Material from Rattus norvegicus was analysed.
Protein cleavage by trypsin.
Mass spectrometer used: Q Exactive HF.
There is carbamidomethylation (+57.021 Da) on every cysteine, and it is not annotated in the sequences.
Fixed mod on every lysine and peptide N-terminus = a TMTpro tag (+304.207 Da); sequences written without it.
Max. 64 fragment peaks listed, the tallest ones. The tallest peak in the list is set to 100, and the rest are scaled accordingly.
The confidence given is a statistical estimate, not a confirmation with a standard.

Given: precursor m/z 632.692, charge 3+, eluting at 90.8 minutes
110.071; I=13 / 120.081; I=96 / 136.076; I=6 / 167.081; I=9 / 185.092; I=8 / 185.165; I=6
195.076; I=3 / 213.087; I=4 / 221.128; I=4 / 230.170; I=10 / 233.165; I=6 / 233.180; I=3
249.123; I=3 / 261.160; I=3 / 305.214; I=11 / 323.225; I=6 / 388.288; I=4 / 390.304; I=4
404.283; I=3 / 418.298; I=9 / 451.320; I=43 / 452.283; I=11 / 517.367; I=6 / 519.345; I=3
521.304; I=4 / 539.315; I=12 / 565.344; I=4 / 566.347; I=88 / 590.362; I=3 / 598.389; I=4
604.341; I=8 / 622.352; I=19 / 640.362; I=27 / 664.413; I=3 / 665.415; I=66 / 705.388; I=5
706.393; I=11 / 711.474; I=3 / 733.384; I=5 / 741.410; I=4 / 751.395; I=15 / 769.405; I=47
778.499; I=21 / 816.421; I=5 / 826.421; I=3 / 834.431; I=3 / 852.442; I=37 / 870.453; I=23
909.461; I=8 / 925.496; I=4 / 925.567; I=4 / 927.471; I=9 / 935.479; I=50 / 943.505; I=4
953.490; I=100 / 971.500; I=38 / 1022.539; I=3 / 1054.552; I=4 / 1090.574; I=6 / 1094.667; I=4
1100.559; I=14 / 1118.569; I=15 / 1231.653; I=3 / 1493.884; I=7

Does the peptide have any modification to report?
None to report.

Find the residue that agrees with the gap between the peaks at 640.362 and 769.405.
The match is glutamate (E): gap 129.043, residue mass 129.043.

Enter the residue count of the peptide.
Length: 11 residues.

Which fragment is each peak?
451.320,y1 +K
566.347,y2 +D
665.415,y3 +V
778.499,y4 +L
925.567,y5 +F
452.283,b1 +F
539.315,b2 +S
640.362,b3 +T
769.405,b4 +E
870.453,b5 +T
971.500,b6 +T
1118.569,b7 +F
1231.653,b8 +L
521.304,b2-H2O
622.352,b3-H2O
751.395,b4-H2O
852.442,b5-H2O
953.490,b6-H2O
1100.559,b7-H2O
741.410,a4
943.505,a6
1090.574,a7
221.128,int(TF-CO)
233.165,int(FL-CO)
249.123,int(TF)
261.160,int(FL)
120.081,immonium F
305.214,whole tag

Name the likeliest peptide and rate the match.
FSTETTFLVDK [almost certain, 99%]

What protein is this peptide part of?
Coatomer subunit delta (Arcn1, Q66H80), residues 497 to 507.